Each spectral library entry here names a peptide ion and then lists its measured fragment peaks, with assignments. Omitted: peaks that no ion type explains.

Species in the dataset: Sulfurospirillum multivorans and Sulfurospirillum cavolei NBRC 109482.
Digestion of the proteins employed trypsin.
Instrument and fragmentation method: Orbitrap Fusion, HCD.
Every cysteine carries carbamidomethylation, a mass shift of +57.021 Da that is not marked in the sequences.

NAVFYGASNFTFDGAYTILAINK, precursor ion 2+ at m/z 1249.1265
MZ 120.081 | y 12 | ann Imm-F
MZ 129.102 | y 8 | ann y1-H2O
MZ 136.076 | y 7 | ann Imm-Y
MZ 147.113 | y 5 | ann y1
MZ 158.092 | y 9 | ann a2
MZ 171.113 | y 3 | ann internal-AV
MZ 186.087 | y 29 | ann b2
MZ 219.149 | y 3 | ann internal-VF-CO
MZ 244.129 | y 7 | ann y2-NH3
MZ 247.144 | y 6 | ann internal-VF
MZ 257.161 | y 18 | ann a3
MZ 261.156 | y 44 | ann y2
MZ 267.145 | y 6 | ann b3-H2O
MZ 268.129 | y 6 | ann b3-NH3
MZ 283.144 | y 4 | ann internal-FY-CO
MZ 285.156 | y 100 | ann b3
MZ 292.129 | y 4 | ann internal-YGA
MZ 311.139 | y 7 | ann internal-FY
MZ 349.150 | y 6 | ann internal-SNF
MZ 357.215 | y 3 | ann y3-NH3
MZ 368.160 | y 10 | ann internal-FYG
MZ 374.240 | y 27 | ann y3
MZ 412.256 | y 4 | ann internal-LAIN
MZ 415.198 | y 5 | ann b4-NH3
MZ 432.224 | y 33 | ann b4
MZ 439.197 | y 4 | ann internal-FYGA
MZ 445.277 | y 43 | ann y4
MZ 558.361 | y 41 | ann y5
MZ 567.293 | y 5 | ann a5
MZ 578.260 | y 4 | ann b5-NH3
MZ 595.288 | y 7 | ann b5
MZ 635.283 | y 6 | ann b6-NH3
MZ 652.310 | y 4 | ann b6
MZ 671.447 | y 12 | ann y6
MZ 695.350 | y 3 | ann a7
MZ 706.320 | y 8 | ann b7-NH3
MZ 723.346 | y 11 | ann b7
MZ 772.493 | y 21 | ann y7
MZ 810.380 | y 4 | ann b8
MZ 907.394 | y 3 | ann b9-NH3
MZ 935.558 | y 12 | ann y8
MZ 1006.593 | y 6 | ann y9
MZ 1063.614 | y 25 | ann y10
MZ 1071.491 | y 6 | ann b10
MZ 1155.513 | y 4 | ann b11-NH3
MZ 1178.641 | y 20 | ann y11
MZ 1325.710 | y 22 | ann y12
MZ 1426.755 | y 23 | ann y13
MZ 1573.830 | y 15 | ann y14
MZ 1687.867 | y 10 | ann y15
MZ 1757.872 | y 3 | ann y16-NH3
MZ 1774.894 | y 10 | ann y16
MZ 1845.943 | y 4 | ann y17
MZ 1902.952 | y 8 | ann y18
Certainty: 0.99

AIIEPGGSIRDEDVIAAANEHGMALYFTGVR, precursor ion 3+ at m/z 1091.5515
MZ 110.071 | y 17 | ann Imm-H
MZ 157.134 | y 21 | ann a2
MZ 175.119 | y 18 | ann y1
MZ 185.129 | y 37 | ann b2
MZ 243.134 | y 15 | ann internal-IE
MZ 298.213 | y 31 | ann b3
MZ 331.209 | y 8 | ann y3
MZ 399.260 | y 7 | ann a4
MZ 427.255 | y 21 | ann b4
MZ 432.257 | y 10 | ann y4
MZ 579.326 | y 19 | ann y5
MZ 626.320 | y 61 | ann y11²⁺
MZ 677.336 | y 9 | ann b13²⁺
MZ 681.835 | y 6 | ann y12-H2O²⁺
MZ 690.841 | y 11 | ann y12²⁺
MZ 726.871 | y 23 | ann b14²⁺
MZ 742.390 | y 25 | ann y6
MZ 747.862 | y 26 | ann y13²⁺
MZ 783.381 | y 20 | ann y14²⁺
MZ 783.415 | y 7 | ann b15²⁺
MZ 818.900 | y 16 | ann y15²⁺
MZ 818.934 | y 10 | ann b16²⁺
MZ 854.413 | y 18 | ann y16²⁺
MZ 854.452 | y 6 | ann b17²⁺
MZ 855.473 | y 20 | ann y7
MZ 910.960 | y 8 | ann y17²⁺
MZ 926.511 | y 40 | ann y8
MZ 960.494 | y 15 | ann y18²⁺
MZ 992.486 | y 8 | ann y28³⁺
MZ 1011.512 | y 13 | ann b20²⁺
MZ 1030.177 | y 16 | ann y29³⁺
MZ 1057.552 | y 27 | ann y9
MZ 1071.536 | y 8 | ann b21-NH3²⁺
MZ 1080.042 | y 29 | ann b21²⁺
MZ 1085.548 | y 28 | ann precursor-H2O³⁺
MZ 1085.880 | y 85 | ann precursor-NH3³⁺
MZ 1108.552 | y 23 | ann b22²⁺
MZ 1114.572 | y 100 | ann y10
MZ 1174.072 | y 18 | ann b23²⁺
MZ 1209.589 | y 19 | ann b24²⁺
MZ 1251.632 | y 42 | ann y11
MZ 1266.134 | y 15 | ann b25²⁺
MZ 1347.667 | y 7 | ann b26²⁺
MZ 1353.667 | y 18 | ann b13
MZ 1375.173 | y 5 | ann y26²⁺
MZ 1380.675 | y 12 | ann y12
MZ 1415.189 | y 11 | ann y27-NH3²⁺
MZ 1423.700 | y 56 | ann y27²⁺
MZ 1452.736 | y 12 | ann b14
MZ 1488.222 | y 10 | ann y28²⁺
MZ 1494.710 | y 11 | ann y13
MZ 1495.705 | y 11 | ann y13 13C
MZ 1544.765 | y 7 | ann y29²⁺
MZ 1565.748 | y 6 | ann y14
MZ 1565.824 | y 6 | ann b15
MZ 1707.889 | y 6 | ann b17
MZ 1778.931 | y 7 | ann b18
Certainty: 0.99

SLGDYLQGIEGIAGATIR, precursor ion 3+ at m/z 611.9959
MZ 102.055 | y 2 | ann Imm-E
MZ 129.066 | y 3 | ann internal-AG
MZ 136.076 | y 9 | ann Imm-Y
MZ 143.118 | y 16 | ann internal-LG-CO
MZ 157.134 | y 1 | ann internal-IA-CO
MZ 169.061 | y 2 | ann internal-EG-H2O
MZ 171.113 | y 8 | ann internal-LG
MZ 173.128 | y 36 | ann a2
MZ 175.119 | y 9 | ann y1
MZ 185.128 | y 1 | ann internal-IA
MZ 186.087 | y 2 | ann internal-QG
MZ 187.071 | y 3 | ann internal-EG
MZ 201.123 | y 14 | ann b2
MZ 215.139 | y 2 | ann internal-TI
MZ 230.114 | y 1 | ann internal-GAT
MZ 242.150 | y 4 | ann internal-LQ
MZ 243.134 | y 2 | ann internal-IE
MZ 249.160 | y 2 | ann internal-YL-CO
MZ 258.145 | y 2 | ann b3
MZ 271.176 | y 3 | ann y2-NH3
MZ 277.155 | y 2 | ann internal-YL
MZ 282.145 | y 4 | ann internal-GIE-H2O
MZ 285.671 | y 1 | ann y6-H2O²⁺
MZ 286.140 | y 1 | ann internal-LGD
MZ 288.203 | y 3 | ann y2
MZ 294.677 | y 3 | ann y6²⁺
MZ 299.171 | y 4 | ann internal-LQG
MZ 300.155 | y 4 | ann internal-GIE
MZ 336.119 | y 6 | ann internal-GDY
MZ 355.161 | y 2 | ann b4-H2O
MZ 357.177 | y 2 | ann internal-GIEG
MZ 372.224 | y 1 | ann y3-NH3
MZ 373.172 | y 5 | ann b4
MZ 389.251 | y 9 | ann y3
MZ 405.214 | y 2 | ann internal-YLQ
MZ 428.214 | y 3 | ann internal-QGIE
MZ 449.203 | y 4 | ann internal-LGDY
MZ 460.288 | y 12 | ann y4
MZ 499.299 | y 2 | ann y5-H2O
MZ 500.283 | y 1 | ann y5-NH3
MZ 508.240 | y 2 | ann a5
MZ 517.310 | y 100 | ann y5
MZ 518.225 | y 5 | ann b5-H2O
MZ 536.235 | y 6 | ann b5
MZ 570.334 | y 2 | ann y6-H2O
MZ 571.319 | y 1 | ann y6-NH3
MZ 584.328 | y 2 | ann y12-H2O²⁺
MZ 588.347 | y 98 | ann y6
MZ 621.324 | y 2 | ann a6
MZ 631.309 | y 5 | ann b6-H2O
MZ 649.319 | y 6 | ann b6
MZ 701.431 | y 9 | ann y7
MZ 758.452 | y 38 | ann y8
MZ 759.370 | y 3 | ann b7-H2O
MZ 777.379 | y 6 | ann b7
MZ 816.390 | y 8 | ann b8-H2O
MZ 834.400 | y 14 | ann b8
MZ 869.484 | y 5 | ann y9-H2O
MZ 887.495 | y 35 | ann y9
MZ 919.490 | y 2 | ann a9
MZ 929.474 | y 3 | ann b9-H2O
MZ 947.484 | y 5 | ann b9
MZ 1000.580 | y 2 | ann y10
MZ 1057.601 | y 10 | ann y11
MZ 1058.519 | y 2 | ann b10-H2O
MZ 1076.525 | y 2 | ann b10
MZ 1115.537 | y 5 | ann b11-H2O
MZ 1133.548 | y 15 | ann b11
MZ 1185.659 | y 2 | ann y12
Certainty: 0.99

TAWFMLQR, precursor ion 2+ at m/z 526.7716
MZ 104.053 | y 4 | ann Imm-M
MZ 120.081 | y 64 | ann Imm-F
MZ 145.097 | y 46 | ann a2
MZ 155.082 | y 5 | ann b2-H2O
MZ 158.092 | y 4 | ann y1-NH3
MZ 159.092 | y 82 | ann Imm-W
MZ 173.092 | y 24 | ann b2
MZ 175.119 | y 28 | ann y1
MZ 258.124 | y 6 | ann internal-AW
MZ 286.150 | y 4 | ann y2-NH3
MZ 303.178 | y 7 | ann y2
MZ 306.160 | y 12 | ann internal-WF-CO
MZ 334.155 | y 6 | ann internal-WF
MZ 359.172 | y 9 | ann b3
MZ 416.262 | y 20 | ann y3
MZ 432.215 | y 31 | ann y6-NH3²⁺
MZ 547.303 | y 59 | ann y4
MZ 677.346 | y 4 | ann y5-NH3
MZ 694.371 | y 100 | ann y5
MZ 880.450 | y 66 | ann y6
MZ 951.490 | y 6 | ann y7
Certainty: 0.99

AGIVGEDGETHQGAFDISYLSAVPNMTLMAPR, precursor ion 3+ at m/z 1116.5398
MZ 120.081 | y 1 | ann Imm-F
MZ 136.076 | y 4 | ann Imm-Y
MZ 175.119 | y 2 | ann y1
MZ 201.123 | y 1 | ann internal-IS
MZ 212.103 | y 2 | ann internal-PN
MZ 223.108 | y 1 | ann internal-SY-CO
MZ 242.150 | y 8 | ann b3
MZ 251.103 | y 2 | ann internal-SY
MZ 272.172 | y 5 | ann y2
MZ 313.223 | y 3 | ann a4
MZ 341.218 | y 4 | ann b4
MZ 343.144 | y 1 | ann internal-PNM
MZ 343.209 | y 4 | ann y3
MZ 346.176 | y 2 | ann internal-ISY-H2O
MZ 364.187 | y 2 | ann internal-ISY
MZ 370.244 | y 1 | ann a5
MZ 398.239 | y 1 | ann b5
MZ 401.166 | y 1 | ann internal-VGED
MZ 474.250 | y 2 | ann y4
MZ 499.288 | y 1 | ann a6
MZ 515.762 | y 6 | ann y9²⁺
MZ 527.283 | y 2 | ann b6
MZ 565.297 | y 1 | ann y10²⁺
MZ 587.335 | y 2 | ann y5
MZ 642.310 | y 2 | ann b7
MZ 661.804 | y 2 | ann b14²⁺
MZ 688.382 | y 3 | ann y6
MZ 735.337 | y 1 | ann b15²⁺
MZ 783.846 | y 1 | ann b16-H2O²⁺
MZ 792.850 | y 10 | ann b16²⁺
MZ 819.422 | y 2 | ann y7
MZ 828.370 | y 1 | ann b9
MZ 840.390 | y 1 | ann b17-H2O²⁺
MZ 849.392 | y 4 | ann b17²⁺
MZ 883.904 | y 10 | ann b18-H2O²⁺
MZ 892.909 | y 4 | ann b18²⁺
MZ 933.465 | y 3 | ann y8
MZ 965.435 | y 5 | ann b19-H2O²⁺
MZ 974.440 | y 2 | ann b19²⁺
MZ 974.942 | y 3 | ann b19²⁺ 13C
MZ 1030.518 | y 100 | ann y9
MZ 1030.979 | y 2 | ann b20²⁺
MZ 1065.492 | y 3 | ann b21-H2O²⁺
MZ 1074.497 | y 1 | ann b21²⁺
MZ 1101.011 | y 1 | ann b22-H2O²⁺
MZ 1129.586 | y 16 | ann y10
MZ 1194.542 | y 1 | ann b12
MZ 1200.624 | y 10 | ann y11
MZ 1287.655 | y 17 | ann y12
MZ 1322.598 | y 3 | ann b14
MZ 1400.740 | y 5 | ann y13
MZ 1469.667 | y 1 | ann b15
MZ 1563.802 | y 1 | ann y14
MZ 1584.695 | y 2 | ann b16
MZ 1697.776 | y 2 | ann b17
Certainty: 0.99